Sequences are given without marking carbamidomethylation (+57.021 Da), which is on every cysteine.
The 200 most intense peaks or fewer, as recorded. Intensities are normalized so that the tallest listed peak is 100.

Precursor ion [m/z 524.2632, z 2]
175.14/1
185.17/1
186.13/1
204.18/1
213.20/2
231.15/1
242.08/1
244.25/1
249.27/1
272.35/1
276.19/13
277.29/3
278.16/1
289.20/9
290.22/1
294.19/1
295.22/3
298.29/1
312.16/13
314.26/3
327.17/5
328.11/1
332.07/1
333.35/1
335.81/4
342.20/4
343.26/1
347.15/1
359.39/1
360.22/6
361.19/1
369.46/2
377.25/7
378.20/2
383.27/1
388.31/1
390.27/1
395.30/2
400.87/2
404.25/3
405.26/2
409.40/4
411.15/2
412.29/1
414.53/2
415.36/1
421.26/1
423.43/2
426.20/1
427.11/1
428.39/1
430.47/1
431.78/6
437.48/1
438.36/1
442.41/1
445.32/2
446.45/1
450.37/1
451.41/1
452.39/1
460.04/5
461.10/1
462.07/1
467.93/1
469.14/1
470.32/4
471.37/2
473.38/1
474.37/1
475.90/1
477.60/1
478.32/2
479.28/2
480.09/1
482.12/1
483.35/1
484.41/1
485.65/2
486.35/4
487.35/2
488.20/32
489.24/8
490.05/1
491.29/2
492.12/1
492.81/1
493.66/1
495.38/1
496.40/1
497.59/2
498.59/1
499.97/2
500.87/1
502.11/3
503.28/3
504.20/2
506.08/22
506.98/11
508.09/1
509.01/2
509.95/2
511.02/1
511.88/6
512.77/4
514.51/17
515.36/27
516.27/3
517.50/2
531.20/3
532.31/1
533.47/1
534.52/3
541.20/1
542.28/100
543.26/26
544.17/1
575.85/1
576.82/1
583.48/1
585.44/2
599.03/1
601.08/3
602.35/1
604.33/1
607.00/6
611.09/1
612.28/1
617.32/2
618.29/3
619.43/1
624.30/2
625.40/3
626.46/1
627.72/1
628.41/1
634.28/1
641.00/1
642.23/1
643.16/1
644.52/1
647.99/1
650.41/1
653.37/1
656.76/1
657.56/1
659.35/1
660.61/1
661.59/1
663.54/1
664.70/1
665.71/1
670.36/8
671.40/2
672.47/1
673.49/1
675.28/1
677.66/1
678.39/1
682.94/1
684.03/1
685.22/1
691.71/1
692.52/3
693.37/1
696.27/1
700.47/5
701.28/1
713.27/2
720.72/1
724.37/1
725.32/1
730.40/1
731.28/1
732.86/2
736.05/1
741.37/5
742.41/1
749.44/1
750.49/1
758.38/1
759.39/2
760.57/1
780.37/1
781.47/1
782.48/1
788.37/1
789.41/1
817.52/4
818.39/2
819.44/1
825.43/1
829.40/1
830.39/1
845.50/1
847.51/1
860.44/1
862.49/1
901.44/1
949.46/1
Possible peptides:
#1 ETFQPGVNR (0.99)
Modifications: none; Elemental formula: C45H70N14O15; Calculated monoisotopic mass: 1046.5145 Da; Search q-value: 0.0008; Neutral mass: 1046.512 Da
Fragment annotation:
542.28,y5
488.20,b4-H2O
515.36,p-H2O++
543.26,y5 M+1
506.08,b4
289.20,y2
670.36,y6
360.22,b3-H2O
741.37,b7-H2O
817.52,y7
445.32,y4
759.39,b7
671.40,y6 M+1
818.39,y7 M+1
742.41,b7-H2O M+1
361.19,b3-H2O M+1
760.57,b7 M+1
446.45,y4 M+1

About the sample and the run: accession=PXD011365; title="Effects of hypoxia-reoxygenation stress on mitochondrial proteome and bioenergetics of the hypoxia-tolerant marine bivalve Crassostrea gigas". The sample analysed here came from Magallana gigas. Recorded for this sample: material: gill mitochondria; extract: phosphoprotein-enriched mitochondrial proteins. The enzyme used for digestion was trypsin. Fragments were measured at unit resolution, so match them within 0.5 m/z.